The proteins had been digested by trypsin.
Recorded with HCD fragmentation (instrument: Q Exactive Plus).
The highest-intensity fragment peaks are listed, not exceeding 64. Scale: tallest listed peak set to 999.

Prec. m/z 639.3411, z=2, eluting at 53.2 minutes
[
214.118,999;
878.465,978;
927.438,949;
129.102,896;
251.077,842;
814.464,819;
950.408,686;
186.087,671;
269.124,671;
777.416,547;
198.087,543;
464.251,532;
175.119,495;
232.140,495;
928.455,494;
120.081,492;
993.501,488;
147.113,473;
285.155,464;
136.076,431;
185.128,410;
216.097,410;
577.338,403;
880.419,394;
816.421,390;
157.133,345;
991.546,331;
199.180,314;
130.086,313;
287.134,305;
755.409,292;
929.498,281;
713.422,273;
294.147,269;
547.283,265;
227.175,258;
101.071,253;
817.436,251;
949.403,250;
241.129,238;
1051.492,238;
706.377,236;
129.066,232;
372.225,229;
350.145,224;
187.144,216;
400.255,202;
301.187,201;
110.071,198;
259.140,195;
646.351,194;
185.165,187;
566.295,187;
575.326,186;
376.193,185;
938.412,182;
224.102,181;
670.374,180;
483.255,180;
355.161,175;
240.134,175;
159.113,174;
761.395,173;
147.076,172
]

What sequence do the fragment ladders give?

Given a precursor m/z of 639.3411 and a charge of 2+, the neutral mass equals 1276.668 Da.

Here is the y series, read from the C-terminus and starting from water plus a proton (19.018):
y1 147.113: +128.095 = K
y2 294.147: +147.034 = M(+15.99)
y4 464.251: +170.104 = tentatively A + V, or G + L/I, order unknown
y5 577.338: +113.087 = L/I
y6 706.377: +129.039 = E
y7 777.416: +71.039 = A
y8 878.465: +101.049 = T
y9 991.546: +113.081 = L/I
Subtracting the last y ion from MH+: 286.13 = an unresolved gap

Series: b; read from: N-terminus; start: a proton (1.007):
b? 129.066: +128.059 = tentatively Q, or A + G, order unknown
b? 216.097: +87.031 = S
b? 287.134: +71.037 = A

That gives <gap 128.059>SALTAEL<gap 170.104>M(+15.99)K; these steps do not settle the rest. Leu and Ile weigh the same, so both are written L.

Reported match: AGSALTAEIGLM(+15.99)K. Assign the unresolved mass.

Gap 128.059 -> AG (128.059)
Gap 170.104 -> GL (170.106)
Whole peptide: calculated 1276.670 Da, measured 1276.668.

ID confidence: 99%
Assignments: 101.071 a2; 129.066 b2; 129.102 y1-18; 130.086 y1-17; 147.113 y1; 198.087 b3-18; 216.097 b3; 259.140 a4; 269.124 b4-18; 287.134 b4; 294.147 y2; 400.255 y4-64; 464.251 y4; 483.255 b6-18; 577.338 y5; 706.377 y6; 713.422 y7-64; 777.416 y7; 814.464 y8-64; 878.465 y8; 991.546 y9